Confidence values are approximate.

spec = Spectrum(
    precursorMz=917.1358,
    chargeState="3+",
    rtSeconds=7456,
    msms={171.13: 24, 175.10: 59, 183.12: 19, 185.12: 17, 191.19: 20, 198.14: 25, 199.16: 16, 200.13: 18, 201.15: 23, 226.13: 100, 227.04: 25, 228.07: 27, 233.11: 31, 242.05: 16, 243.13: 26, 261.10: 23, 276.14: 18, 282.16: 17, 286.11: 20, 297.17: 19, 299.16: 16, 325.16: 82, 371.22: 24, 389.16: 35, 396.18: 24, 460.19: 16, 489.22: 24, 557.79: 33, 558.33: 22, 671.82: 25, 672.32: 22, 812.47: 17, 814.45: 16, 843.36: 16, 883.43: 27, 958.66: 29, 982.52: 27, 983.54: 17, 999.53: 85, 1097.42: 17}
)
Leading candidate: YPQVAFQSSGGIGDIDDVAALRGTGVR
Confidence: probable, 90%
Modifications: none
Theoretical neutral mass: 2748.3831 Da
Explained intensity: 45%
From protein: 1-(5-phosphoribosyl)-5-[(5-phosphoribosylamino)methylideneamino] imidazole-4-carboxamide isomerase (hisA, P10371)
Protein positions: 194-220
Precursor neutral mass: 2748.386 Da
What each peak is: y1 (175.10), a2 (233.11), b2-18 (243.13), b2 (261.10), b3 (389.16), a4 (460.19), y5 (489.22), y11(2+) (557.79), y13(2+) (671.82), y8-17 (812.47), y16(2+) (814.45), y17(2+) (843.36), y9-17 (883.43), y20(2+) (958.66), y10-17 (982.52), y10-17 iso1 (983.54), y10 (999.53)

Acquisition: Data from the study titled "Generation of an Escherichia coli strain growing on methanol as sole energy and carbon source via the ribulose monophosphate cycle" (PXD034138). The sample is from Escherichia coli. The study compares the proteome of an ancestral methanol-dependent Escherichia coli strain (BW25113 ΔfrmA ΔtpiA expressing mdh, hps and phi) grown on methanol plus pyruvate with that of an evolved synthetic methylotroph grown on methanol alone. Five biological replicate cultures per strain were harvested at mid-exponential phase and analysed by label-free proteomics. Recorded for this sample: material: cells. Digestion: trypsin. Run on Orbitrap Fusion Lumos. Expect fragment mass errors of up to 0.5 m/z.